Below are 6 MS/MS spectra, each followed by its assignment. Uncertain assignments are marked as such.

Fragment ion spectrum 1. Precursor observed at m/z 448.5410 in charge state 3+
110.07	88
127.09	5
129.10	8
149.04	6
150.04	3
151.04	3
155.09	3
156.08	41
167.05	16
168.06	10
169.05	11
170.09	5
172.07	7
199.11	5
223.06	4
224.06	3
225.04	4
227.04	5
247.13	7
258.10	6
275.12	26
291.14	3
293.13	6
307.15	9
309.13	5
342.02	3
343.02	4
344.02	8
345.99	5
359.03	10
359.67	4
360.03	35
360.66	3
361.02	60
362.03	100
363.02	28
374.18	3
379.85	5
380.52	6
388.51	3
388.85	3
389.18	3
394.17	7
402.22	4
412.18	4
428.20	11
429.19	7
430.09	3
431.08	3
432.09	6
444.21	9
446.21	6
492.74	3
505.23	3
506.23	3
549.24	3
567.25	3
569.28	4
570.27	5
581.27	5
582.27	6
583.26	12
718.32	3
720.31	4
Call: none found

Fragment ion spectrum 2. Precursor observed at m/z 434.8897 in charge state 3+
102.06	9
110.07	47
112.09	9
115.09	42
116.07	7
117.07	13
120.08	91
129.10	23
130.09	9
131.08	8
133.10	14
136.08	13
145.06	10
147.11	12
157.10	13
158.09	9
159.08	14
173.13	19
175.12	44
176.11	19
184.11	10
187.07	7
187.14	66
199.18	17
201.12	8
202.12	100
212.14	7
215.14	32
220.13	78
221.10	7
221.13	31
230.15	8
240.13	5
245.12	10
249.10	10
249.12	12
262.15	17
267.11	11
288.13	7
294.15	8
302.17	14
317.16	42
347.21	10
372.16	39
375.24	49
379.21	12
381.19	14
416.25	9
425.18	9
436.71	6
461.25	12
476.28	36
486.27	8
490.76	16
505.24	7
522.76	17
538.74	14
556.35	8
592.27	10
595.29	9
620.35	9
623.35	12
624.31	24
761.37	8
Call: GSISAEHGLGVM(+15.99)K at M+1
Conf.: 0.85
Alternative assignments: none of these, probability 0.15
Modifications: oxidation on M12
Monoisotopic mass: 1300.6445 Da
Ion assignments: 102.06 -> immonium E | 110.07 -> immonium H | 117.07 -> a2 | 129.10 -> y1-H2O | 130.09 -> y1-NH3 | 145.06 -> b2 | 147.11 -> y1 | 230.15 -> a3 | 240.13 -> b3-H2O | 294.15 -> y2 | 347.21 -> y7-CH4SO^2+ | 379.21 -> y7^2+ | 490.76 -> y10-CH4SO^2+ | 522.76 -> y10^2+ | 556.35 -> y6-CH4SO | 620.35 -> y6

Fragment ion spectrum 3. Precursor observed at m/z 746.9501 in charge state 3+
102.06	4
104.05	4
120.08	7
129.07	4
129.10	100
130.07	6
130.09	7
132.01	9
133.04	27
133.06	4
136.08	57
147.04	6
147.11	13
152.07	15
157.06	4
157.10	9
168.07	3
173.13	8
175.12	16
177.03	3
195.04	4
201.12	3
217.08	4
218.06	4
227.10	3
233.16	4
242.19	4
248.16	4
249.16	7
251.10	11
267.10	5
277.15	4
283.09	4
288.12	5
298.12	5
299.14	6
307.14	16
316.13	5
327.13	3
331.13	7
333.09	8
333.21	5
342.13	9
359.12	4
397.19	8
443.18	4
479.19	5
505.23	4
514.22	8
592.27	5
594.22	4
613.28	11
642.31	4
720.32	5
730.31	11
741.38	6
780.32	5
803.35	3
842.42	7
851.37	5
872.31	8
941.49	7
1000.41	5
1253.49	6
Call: GVC(+57.02)GDM(+15.99)DMDEIKYDDGN(+0.98)C(+57.02)K
Conf.: 0.45
Alternative assignments: GVC(+57.02)GDMDM(+15.99)DEIKYDDGN(+0.98)C(+57.02)K, probability 0.45
Ion assignments under the best match: 102.06 -> immonium E | 104.05 -> immonium M | 129.10 -> a2 | 130.09 -> y1-NH3 | 133.04 -> immonium C(cam) | 136.08 -> immonium Y | 147.11 -> y1 | 157.10 -> b2 | 218.06 -> int C(+57.02)G | 242.19 -> int IK | 307.14 -> y2 | 333.09 -> int C(+57.02)GD | 479.19 -> y4 | 594.22 -> y5 | 872.31 -> y7 | 1000.41 -> y8

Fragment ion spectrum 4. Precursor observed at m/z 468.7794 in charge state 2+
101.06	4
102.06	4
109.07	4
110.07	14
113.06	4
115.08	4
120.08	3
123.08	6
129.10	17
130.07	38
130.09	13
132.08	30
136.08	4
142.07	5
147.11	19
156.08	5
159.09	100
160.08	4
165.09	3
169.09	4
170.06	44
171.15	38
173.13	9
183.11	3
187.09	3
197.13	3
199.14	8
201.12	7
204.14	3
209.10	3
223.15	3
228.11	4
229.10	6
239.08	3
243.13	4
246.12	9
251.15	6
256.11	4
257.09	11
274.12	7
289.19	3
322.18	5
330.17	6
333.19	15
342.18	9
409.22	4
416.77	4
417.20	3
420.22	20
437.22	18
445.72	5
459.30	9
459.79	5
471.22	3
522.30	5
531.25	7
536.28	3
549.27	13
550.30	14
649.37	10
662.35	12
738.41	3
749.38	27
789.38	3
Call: TGRVIAYR at M+1
Conf.: 0.25
Alternative assignments: none of these, probability 0.75
Ion assignments: 136.08 -> immonium Y | 409.22 -> y3 | 522.30 -> y4

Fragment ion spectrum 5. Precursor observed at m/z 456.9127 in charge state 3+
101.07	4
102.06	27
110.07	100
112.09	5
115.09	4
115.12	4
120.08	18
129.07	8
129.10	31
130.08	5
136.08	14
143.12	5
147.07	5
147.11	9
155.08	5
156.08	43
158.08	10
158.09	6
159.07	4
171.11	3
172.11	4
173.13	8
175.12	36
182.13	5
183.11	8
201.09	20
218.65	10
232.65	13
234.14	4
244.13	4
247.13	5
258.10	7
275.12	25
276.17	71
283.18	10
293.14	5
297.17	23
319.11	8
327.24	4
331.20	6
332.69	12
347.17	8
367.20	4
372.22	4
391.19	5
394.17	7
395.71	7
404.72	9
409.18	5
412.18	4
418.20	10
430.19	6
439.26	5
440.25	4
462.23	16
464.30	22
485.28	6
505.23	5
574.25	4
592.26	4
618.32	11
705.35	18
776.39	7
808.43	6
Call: K(+14.02)LAHEASGVADTR
Conf.: 0.75
Alternative assignments: none of these, probability 0.25
Ion assignments: 102.06 -> immonium E | 110.07 -> immonium H | 112.09 -> immonium R-NH3 | 115.12 -> a1 | 143.12 -> int VA-CO | 158.09 -> y1-NH3 | 159.07 -> int AS | 171.11 -> int VA | 175.12 -> y1 | 201.09 -> int EA | 232.65 -> b4^2+ | 244.13 -> int SGV | 276.17 -> y2 | 297.17 -> b5^2+ | 327.24 -> b3 | 332.69 -> b6^2+ | 367.20 -> b7-H2O^2+ | 395.71 -> b8-H2O^2+ | 404.72 -> b8^2+ | 409.18 -> int AHEA | 462.23 -> y4 | 464.30 -> b4 | 618.32 -> y6 | 705.35 -> y7 | 776.39 -> y8 | 808.43 -> b8

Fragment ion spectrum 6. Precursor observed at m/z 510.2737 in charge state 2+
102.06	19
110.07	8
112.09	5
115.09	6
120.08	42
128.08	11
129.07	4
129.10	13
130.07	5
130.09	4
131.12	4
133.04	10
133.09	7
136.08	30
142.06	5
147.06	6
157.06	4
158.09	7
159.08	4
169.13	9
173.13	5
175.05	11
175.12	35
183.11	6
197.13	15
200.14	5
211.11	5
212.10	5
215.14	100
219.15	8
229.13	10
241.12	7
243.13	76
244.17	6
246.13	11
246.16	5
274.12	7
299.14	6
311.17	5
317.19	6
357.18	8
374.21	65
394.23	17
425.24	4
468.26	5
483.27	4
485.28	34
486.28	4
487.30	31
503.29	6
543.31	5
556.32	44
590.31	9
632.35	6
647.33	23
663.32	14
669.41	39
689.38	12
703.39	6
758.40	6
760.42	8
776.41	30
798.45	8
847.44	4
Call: LEIC(+57.02)IGSAR at M+1
Conf.: 0.99
Modifications: carbamidomethylation on C4
Monoisotopic mass: 1017.5277 Da
Ion assignments: 102.06 -> immonium E | 112.09 -> immonium R-NH3 | 133.04 -> immonium C(cam) | 158.09 -> y1-NH3 | 175.12 -> y1 | 215.14 -> a2 | 229.13 -> y2-NH3 | 243.13 -> b2 | 246.16 -> y2 | 485.28 -> y5-H2O | 503.29 -> y5 | 663.32 -> y6 | 758.40 -> y7-H2O | 776.41 -> y7

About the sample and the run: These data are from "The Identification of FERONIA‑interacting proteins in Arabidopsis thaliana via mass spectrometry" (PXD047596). Derived from Arabidopsis thaliana. The study aims to identify proteins that interact with the receptor-like kinase FERONIA in Arabidopsis thaliana. Proteins were immunoprecipitated from FER-GFP transgenic plants and compared with a GFP control pull-down by mass spectrometry. The protease used was trypsin. How were the spectra acquired? On Q Exactive HF-X, using HCD.